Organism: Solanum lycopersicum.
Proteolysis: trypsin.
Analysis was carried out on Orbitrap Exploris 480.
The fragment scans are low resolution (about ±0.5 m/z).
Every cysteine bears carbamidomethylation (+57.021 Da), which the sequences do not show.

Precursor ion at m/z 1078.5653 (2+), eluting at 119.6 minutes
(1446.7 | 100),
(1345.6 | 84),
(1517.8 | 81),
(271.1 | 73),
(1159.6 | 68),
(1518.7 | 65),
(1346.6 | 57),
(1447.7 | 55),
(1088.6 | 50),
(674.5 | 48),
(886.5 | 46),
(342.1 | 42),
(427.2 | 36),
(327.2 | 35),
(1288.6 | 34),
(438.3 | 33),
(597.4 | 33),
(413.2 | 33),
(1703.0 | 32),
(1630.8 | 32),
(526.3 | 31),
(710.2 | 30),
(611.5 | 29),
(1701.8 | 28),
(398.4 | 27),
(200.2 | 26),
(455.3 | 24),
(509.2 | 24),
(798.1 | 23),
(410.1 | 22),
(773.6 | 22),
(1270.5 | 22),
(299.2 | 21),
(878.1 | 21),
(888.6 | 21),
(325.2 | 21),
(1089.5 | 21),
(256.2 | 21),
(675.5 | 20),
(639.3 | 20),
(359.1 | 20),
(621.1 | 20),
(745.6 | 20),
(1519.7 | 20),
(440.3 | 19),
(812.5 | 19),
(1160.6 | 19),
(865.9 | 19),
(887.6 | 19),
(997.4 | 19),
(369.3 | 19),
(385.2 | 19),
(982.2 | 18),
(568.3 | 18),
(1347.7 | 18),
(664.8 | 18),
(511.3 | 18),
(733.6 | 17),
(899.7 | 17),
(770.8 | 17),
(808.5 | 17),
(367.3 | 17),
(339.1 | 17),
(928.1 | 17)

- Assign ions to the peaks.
  y(3) +LAR (359.1), y(6) +GEE (674.5), y(7) +V (773.6), y(8) +I (886.5), y(10) +SD (1088.6), y(11) +A (1159.6), y(12) +E (1288.6), y(13) +G (1345.6), y(14) +T (1446.7), y(15) +A (1517.8), y(16) +L (1630.8), y(17) +A (1701.8), b(2) +AQ (200.2), b(3) +A (271.1), b(4) +A (342.1), b(5) +I (455.3), b(6) +A (526.3), b(7) +L (639.3), b(4)-NH3 (325.2), b(5)-NH3 (438.3), b(6)-NH3 (509.2), y(6) M+1 (675.5), y(8) M+1 (887.6), y(10) M+1 (1089.5), y(11) M+1 (1160.6), y(13) M+1 (1346.6), y(14) M+1 (1447.7), y(15) M+1 (1518.7), y(17) M+1 (1703.0)

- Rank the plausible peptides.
  AQAAIALATGEASDIVGEELAR (prob. 0.99)